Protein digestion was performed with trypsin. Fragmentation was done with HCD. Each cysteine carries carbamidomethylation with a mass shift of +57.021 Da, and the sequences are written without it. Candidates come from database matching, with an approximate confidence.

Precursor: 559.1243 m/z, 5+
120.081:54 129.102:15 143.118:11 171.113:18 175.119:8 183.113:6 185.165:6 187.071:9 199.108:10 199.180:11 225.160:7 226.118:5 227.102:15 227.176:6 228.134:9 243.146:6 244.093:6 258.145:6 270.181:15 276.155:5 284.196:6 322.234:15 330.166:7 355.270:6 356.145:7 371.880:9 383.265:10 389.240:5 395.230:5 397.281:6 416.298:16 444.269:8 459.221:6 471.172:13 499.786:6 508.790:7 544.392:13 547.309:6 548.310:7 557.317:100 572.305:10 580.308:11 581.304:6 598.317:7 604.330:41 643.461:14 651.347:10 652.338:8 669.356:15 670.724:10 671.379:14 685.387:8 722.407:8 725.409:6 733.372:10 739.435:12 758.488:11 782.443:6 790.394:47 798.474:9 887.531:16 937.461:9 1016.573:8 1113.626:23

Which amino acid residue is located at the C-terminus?
R, arginine.

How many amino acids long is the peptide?
25 residues in total.

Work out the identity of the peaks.
175.12 -> y1, 416.30 -> y3, 544.39 -> y4, 643.46 -> y5, 322.23 -> y5(2+), 758.49 -> y6, 887.53 -> y7, 444.27 -> y7(2+), 1016.57 -> y8, 508.79 -> y8(2+), 1113.63 -> y9, 557.32 -> y9(2+), 371.88 -> y9(3+), 670.72 -> y17(3+), 228.13 -> b2, 598.32 -> b6, 669.36 -> b7, 782.44 -> b8, 499.79 -> y8-H2O(2+), 548.31 -> y9-H2O(2+), 395.23 -> b4-NH3, 580.31 -> b6-H2O, 651.35 -> b7-H2O, 143.12 -> int(VA-CO), 171.11 -> int(VA), 187.07 -> int(AD), 199.11 -> int(PE-CO), 199.18 -> int(IL-CO), 227.10 -> int(PE), 227.18 -> int(IL), 243.15 -> int(NK), 284.20 -> int(VAL), 330.17 -> int(TDL), 356.15 -> int(PEE), 459.22 -> int(NKTD), 471.17 -> int(PEED)

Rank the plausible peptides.
- QVALADAILINKTDLVPEEDVKKLR, very strong

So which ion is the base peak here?
The peak at m/z 557.317 is the ion y9(2+), which here means the last 9 residues (PEEDVKKLR), charge 2+.

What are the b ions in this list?
b2, b6, b7 and b8.

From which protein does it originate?
Zinc-regulated GTPase metalloprotein activator 1A (ZNG1A, Q9BRT8), residues 193 to 217; the same sequence is also encoded elsewhere (other genes: 1).